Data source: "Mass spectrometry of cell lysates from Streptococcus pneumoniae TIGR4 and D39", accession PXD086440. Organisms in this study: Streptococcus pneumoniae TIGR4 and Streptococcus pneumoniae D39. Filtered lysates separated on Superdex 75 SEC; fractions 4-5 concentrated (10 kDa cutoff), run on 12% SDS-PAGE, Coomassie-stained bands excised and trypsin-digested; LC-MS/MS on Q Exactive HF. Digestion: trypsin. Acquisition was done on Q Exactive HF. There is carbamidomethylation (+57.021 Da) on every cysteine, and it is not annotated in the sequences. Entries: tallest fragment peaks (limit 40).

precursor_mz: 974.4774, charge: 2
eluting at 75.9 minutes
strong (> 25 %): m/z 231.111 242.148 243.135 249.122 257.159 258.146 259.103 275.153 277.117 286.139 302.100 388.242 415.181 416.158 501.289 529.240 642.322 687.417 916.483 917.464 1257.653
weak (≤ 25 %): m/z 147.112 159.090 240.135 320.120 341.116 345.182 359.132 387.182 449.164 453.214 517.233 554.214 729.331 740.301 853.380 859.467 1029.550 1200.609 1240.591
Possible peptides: {"GDIEFEGGNIGGDWIIQK": 0.90}
Modifications: none
Formula: C87H130N22O29
Calculated mass: 1946.9374 Da
Bond coverage: 7 of 17
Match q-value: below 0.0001
Protein: Glutamate--tRNA ligase (gltX, Q04IA3)
Organism: Streptococcus pneumoniae
Measured neutral mass: 1946.940 Da
Order not fixed by the main ion series: G1-I3, F5-E6, G7-I10, G12-D13, W14-Q17
Fragment matches:
147.112  y1
687.417  y5
859.467  y7
916.483  y8
1257.653  y12
286.139  b3
415.181  b4
257.159  y2-H2O
258.146  a3
359.132  internal GDW
159.090  immonium W